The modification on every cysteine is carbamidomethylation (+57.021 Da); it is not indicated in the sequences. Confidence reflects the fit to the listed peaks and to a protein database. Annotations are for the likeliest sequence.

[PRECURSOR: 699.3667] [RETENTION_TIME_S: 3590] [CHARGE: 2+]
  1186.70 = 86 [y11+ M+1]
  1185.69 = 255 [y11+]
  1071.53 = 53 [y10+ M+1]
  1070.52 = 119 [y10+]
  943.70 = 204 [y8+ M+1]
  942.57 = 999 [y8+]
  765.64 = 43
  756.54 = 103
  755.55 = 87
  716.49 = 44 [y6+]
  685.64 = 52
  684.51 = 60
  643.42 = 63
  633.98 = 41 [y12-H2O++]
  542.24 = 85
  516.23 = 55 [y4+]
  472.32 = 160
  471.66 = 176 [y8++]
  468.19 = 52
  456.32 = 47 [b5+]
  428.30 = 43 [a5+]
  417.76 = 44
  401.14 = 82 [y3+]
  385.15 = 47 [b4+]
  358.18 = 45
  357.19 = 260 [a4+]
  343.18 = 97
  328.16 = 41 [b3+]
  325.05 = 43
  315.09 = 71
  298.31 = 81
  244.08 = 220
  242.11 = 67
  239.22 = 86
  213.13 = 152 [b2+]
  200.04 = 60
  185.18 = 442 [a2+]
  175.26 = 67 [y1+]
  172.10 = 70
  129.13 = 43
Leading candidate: IVDGAPEAEDILR, very high, 99%
Modified residues: none
Molecular formula: C60H100N16O22
Error: -0.7 ppm
Matched intensity: 66%
Bond coverage: 8 of 12
Measured neutral mass: 1396.719 Da

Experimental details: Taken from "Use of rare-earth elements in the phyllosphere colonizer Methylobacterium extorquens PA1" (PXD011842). The biological material was derived from Methylorubrum extorquens PA1. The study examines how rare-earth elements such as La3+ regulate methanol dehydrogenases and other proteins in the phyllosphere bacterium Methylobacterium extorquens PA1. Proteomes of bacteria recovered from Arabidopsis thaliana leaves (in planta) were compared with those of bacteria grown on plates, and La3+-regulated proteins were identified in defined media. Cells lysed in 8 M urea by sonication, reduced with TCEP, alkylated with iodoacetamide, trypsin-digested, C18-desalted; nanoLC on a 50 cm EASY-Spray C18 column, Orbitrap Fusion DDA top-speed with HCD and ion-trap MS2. Sample conditions: strain: PA1; material: bacterial cells. enzyme=trypsin. The instrument was Orbitrap Fusion, and the fragmentation method was HCD. Fragment masses are of low resolution, good to about 0.5 m/z.